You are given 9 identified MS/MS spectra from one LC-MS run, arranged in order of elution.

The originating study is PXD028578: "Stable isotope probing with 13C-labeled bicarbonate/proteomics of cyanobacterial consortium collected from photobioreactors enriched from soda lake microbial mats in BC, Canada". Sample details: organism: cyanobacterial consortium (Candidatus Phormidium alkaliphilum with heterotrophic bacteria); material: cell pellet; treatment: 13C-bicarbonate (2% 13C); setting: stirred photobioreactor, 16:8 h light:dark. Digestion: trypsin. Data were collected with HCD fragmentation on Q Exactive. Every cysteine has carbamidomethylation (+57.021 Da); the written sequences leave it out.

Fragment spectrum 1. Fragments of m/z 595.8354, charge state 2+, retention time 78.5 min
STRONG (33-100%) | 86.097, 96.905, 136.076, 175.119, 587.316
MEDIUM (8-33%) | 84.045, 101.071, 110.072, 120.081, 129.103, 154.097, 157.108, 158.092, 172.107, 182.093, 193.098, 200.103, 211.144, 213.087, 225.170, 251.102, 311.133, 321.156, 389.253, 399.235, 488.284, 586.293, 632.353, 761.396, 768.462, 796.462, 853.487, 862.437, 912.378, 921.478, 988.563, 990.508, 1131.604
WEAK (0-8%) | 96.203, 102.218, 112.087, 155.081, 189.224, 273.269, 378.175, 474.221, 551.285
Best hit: RLEIQGVGYR
Conf.: 99%
Also possible: n/a
Peak assignments: 175.119 -> y1+, 551.285 -> y5+, 921.478 -> y8+, 399.235 -> b3+, 796.462 -> b7+, 853.487 -> b8+, 157.108 -> y1-H2O+, 158.092 -> y1-NH3+, 321.156 -> y2-NH3+, 378.175 -> y3-NH3+, 587.316 -> precursor-NH3++, 84.045 -> imm. E-H2O, 86.097 -> imm. L/I, 101.071 -> imm. Q, 112.087 -> imm. R-NH3, 136.076 -> imm. Y

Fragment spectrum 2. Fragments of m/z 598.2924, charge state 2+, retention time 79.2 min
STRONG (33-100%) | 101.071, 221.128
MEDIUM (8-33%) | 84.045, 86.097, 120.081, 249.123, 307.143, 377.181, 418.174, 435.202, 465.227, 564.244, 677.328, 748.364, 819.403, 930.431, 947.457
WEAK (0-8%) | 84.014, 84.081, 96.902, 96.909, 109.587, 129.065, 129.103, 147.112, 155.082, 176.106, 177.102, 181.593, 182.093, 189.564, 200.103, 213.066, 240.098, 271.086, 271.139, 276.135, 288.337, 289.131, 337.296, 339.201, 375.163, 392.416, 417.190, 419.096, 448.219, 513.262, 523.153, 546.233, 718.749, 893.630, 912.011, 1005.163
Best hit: TFQAALEQCK
Conf.: 99%
Also possible: n/a
Peak assignments: 147.112 -> y1+, 307.143 -> y2+, 435.202 -> y3+, 564.244 -> y4+, 677.328 -> y5+, 748.364 -> y6+, 819.403 -> y7+, 947.457 -> y8+, 249.123 -> b2+, 377.181 -> b3+, 448.219 -> b4+, 129.103 -> y1-H2O+, 289.131 -> y2-H2O+, 417.190 -> y3-H2O+, 418.174 -> y3-NH3+, 546.233 -> y4-H2O+, 930.431 -> y8-NH3+, 465.227 -> y8-H2O++, 221.128 -> a2+, 200.103 -> int(QA), 271.139 -> int(QAA), 276.135 -> int(FQ), 84.045 -> imm. E-H2O, 84.081 -> imm. K-NH3, 86.097 -> imm. L/I, 101.071 -> imm. Q, 120.081 -> imm. F

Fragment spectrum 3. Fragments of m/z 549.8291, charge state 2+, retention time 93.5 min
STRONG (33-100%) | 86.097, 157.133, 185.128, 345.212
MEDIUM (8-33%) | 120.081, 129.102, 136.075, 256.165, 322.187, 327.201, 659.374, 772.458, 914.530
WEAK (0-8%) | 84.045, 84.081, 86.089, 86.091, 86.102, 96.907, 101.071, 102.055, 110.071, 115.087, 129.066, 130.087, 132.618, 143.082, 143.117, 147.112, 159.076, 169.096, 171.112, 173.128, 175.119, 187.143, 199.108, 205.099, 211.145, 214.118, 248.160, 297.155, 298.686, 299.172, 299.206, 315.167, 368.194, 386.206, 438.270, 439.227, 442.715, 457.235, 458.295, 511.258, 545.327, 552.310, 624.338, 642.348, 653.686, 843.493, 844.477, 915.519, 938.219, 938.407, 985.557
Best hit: IAAAINSIPTK
Conf.: 99%
Also possible: n/a
Peak assignments: 147.112 -> y1+, 248.160 -> y2+, 345.212 -> y3+, 458.295 -> y4+, 545.327 -> y5+, 659.374 -> y6+, 772.458 -> y7+, 843.493 -> y8+, 914.530 -> y9+, 985.557 -> y10+, 185.128 -> b2+, 256.165 -> b3+, 327.201 -> b4+, 129.102 -> y1-H2O+, 130.087 -> y1-NH3+, 642.348 -> y6-NH3+, 624.338 -> b7-NH3+, 157.133 -> a2+, 299.206 -> a4+, 115.087 -> int(AA-CO), 143.082 -> int(AA), 171.112 -> int(PT-CO), 199.108 -> int(PT), 211.145 -> int(IP), 214.118 -> int(AAA), 297.155 -> int(INS-H2O), 299.172 -> int(AIN), 315.167 -> int(INS), 84.081 -> imm. K-NH3, 86.097 -> imm. L/I

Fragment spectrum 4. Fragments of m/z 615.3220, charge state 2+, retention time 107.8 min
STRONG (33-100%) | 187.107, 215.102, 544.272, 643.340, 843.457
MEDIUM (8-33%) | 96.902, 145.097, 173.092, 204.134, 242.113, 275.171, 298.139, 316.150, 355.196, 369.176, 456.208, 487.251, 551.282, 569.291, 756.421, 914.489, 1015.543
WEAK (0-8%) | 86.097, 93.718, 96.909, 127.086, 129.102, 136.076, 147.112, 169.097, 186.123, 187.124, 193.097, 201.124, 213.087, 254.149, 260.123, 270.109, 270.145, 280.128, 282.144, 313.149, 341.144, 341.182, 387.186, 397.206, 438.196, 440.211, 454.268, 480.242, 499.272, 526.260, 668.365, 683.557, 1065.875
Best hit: DVTASLVGPDAGK
Conf.: 99%
Also possible: n/a
Peak assignments: 147.112 -> y1+, 204.134 -> y2+, 275.171 -> y3+, 487.251 -> y5+, 544.272 -> y6+, 643.340 -> y7+, 756.421 -> y8+, 843.457 -> y9+, 914.489 -> y10+, 1015.543 -> y11+, 215.102 -> b2+, 316.150 -> b3+, 387.186 -> b4+, 129.102 -> y1-H2O+, 186.123 -> y2-H2O+, 526.260 -> y6-H2O+, 499.272 -> y11-H2O++, 298.139 -> b3-H2O+, 369.176 -> b4-H2O+, 456.208 -> b5-H2O+, 569.291 -> b6-H2O+, 668.365 -> b7-H2O+, 187.107 -> a2+, 145.097 -> int(TA-CO), 173.092 -> int(TA), 201.124 -> int(VT), 213.087 -> int(PD), 242.113 -> int(TAS-H2O), 254.149 -> int(VGP), 260.123 -> int(TAS), 270.109 -> int(GPD), 341.144 -> int(GPDA), 86.097 -> imm. L/I

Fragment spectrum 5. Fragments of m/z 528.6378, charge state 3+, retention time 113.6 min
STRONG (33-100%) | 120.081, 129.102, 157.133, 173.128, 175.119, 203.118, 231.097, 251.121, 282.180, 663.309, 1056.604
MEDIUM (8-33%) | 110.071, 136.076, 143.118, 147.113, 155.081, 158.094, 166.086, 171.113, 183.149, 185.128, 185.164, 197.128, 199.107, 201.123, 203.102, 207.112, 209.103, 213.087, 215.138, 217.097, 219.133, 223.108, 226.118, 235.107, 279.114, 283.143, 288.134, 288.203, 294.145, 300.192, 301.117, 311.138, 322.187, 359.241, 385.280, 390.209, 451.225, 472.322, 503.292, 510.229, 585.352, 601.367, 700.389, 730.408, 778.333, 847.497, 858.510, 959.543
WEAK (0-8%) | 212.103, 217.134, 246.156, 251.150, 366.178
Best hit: ALTELPTKEELIAR
Conf.: 99%
Also possible: n/a
Peak assignments: 175.119 -> y1+, 246.156 -> y2+, 359.241 -> y3+, 472.322 -> y4+, 601.367 -> y5+, 730.408 -> y6+, 858.510 -> y7+, 959.543 -> y8+, 1056.604 -> y9+, 585.352 -> y10++, 700.389 -> y12++, 185.128 -> b2+, 158.094 -> y1-NH3+, 157.133 -> a2+

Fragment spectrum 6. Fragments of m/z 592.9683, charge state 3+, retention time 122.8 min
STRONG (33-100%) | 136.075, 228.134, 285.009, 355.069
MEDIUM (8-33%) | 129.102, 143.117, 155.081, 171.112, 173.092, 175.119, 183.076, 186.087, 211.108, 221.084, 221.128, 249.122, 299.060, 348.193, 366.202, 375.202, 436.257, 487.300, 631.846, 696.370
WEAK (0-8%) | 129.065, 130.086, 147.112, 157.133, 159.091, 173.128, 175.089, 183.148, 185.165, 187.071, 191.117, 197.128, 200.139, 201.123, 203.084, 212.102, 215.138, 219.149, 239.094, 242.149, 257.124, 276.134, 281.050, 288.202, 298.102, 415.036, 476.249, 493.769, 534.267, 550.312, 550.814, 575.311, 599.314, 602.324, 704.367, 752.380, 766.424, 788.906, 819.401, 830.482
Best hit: EAGQEYLDRIDAQIR
Conf.: 99%
Also possible: n/a
Peak assignments: 175.119 -> y1+, 288.202 -> y2+, 487.300 -> y4+, 602.324 -> y5+, 436.257 -> y7++, 493.769 -> y8++, 550.312 -> y9++, 631.846 -> y10++, 696.370 -> y11++, 788.906 -> y13++, 183.076 -> b2-H2O+, 173.092 -> a2+, 257.124 -> int(AGQ), 136.075 -> imm. Y, 550.814 -> y9++ isotope

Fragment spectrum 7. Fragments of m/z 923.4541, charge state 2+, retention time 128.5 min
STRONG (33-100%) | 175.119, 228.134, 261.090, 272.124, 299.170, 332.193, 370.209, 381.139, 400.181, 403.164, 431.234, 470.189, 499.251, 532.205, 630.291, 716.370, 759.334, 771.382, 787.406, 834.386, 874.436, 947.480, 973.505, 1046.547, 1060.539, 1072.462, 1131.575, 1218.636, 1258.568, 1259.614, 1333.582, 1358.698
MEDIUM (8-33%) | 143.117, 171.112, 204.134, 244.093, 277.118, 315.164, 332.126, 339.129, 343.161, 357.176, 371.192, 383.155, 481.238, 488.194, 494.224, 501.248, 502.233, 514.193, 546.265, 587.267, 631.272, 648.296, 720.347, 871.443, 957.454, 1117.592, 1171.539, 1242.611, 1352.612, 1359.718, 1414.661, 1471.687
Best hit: GDVSEVQASVSAGIDAANR
Conf.: 99%
Also possible: n/a
Peak assignments: 175.119 -> y1+, 431.234 -> y4+, 546.265 -> y5+, 716.370 -> y7+, 787.406 -> y8+, 874.436 -> y9+, 973.505 -> y10+, 1060.539 -> y11+, 1131.575 -> y12+, 1358.698 -> y14+, 272.124 -> b3+, 488.194 -> b5+, 587.267 -> b6+, 1242.611 -> y13-NH3+, 470.189 -> b5-H2O+, 299.170 -> int(VQA), 315.164 -> int(VSAG), 357.176 -> int(EVQ), 371.192 -> int(IDAA)

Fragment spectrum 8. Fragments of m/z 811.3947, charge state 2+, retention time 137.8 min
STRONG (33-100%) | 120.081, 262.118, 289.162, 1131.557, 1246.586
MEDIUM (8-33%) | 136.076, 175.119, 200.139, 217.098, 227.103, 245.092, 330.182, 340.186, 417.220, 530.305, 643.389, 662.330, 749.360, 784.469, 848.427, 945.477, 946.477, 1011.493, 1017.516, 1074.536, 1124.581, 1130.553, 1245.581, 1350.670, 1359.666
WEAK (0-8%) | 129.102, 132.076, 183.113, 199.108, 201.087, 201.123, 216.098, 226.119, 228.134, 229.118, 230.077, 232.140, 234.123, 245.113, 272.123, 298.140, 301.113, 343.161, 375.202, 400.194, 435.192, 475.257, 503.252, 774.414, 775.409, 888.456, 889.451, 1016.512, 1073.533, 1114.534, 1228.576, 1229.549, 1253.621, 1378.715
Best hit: EAAPEIYVSGGIMER
Conf.: 99%
Also possible: n/a
Peak assignments: 175.119 -> y1+, 662.330 -> y6+, 749.360 -> y7+, 848.427 -> y8+, 1011.493 -> y9+, 1124.581 -> y10+, 1253.621 -> y11+, 1350.670 -> y12+, 201.087 -> b2+, 272.123 -> b3+, 136.076 -> imm. Y

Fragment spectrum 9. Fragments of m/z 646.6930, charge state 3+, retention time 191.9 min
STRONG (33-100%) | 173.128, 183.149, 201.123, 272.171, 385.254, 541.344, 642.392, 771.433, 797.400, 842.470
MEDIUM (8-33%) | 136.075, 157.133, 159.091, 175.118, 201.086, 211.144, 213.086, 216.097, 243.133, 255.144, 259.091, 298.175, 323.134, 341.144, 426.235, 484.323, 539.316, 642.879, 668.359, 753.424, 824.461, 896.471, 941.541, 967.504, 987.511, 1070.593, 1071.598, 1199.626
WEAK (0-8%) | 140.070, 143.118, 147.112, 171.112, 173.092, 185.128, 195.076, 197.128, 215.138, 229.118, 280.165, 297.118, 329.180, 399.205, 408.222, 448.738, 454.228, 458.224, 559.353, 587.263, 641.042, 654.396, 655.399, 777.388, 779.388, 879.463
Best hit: SIPISQLEEVAETGVIPR
Conf.: 90%
Also possible: n/a
Peak assignments: 175.118 -> y1+, 272.171 -> y2+, 385.254 -> y3+, 484.323 -> y4+, 541.344 -> y5+, 642.392 -> y6+, 771.433 -> y7+, 842.470 -> y8+, 941.541 -> y9+, 1199.626 -> y11+, 201.123 -> b2+, 298.175 -> b3+, 255.144 -> y2-NH3+, 753.424 -> y7-H2O+, 824.461 -> y8-H2O+, 280.165 -> b3-H2O+, 173.128 -> a2+, 143.118 -> int(VA-CO), 171.112 -> int(VA), 173.092 -> int(AE-CO), 183.149 -> int(IP-CO), 201.086 -> int(AE), 211.144 -> int(IP), 215.138 -> int(LE-CO), 216.097 -> int(SQ), 229.118 -> int(EV), 243.133 -> int(LE), 259.091 -> int(EE), 329.180 -> int(ISQ), 426.235 -> int(PISQ), 458.224 -> int(SQLE), 539.316 -> int(PISQL), 668.359 -> int(PISQLE)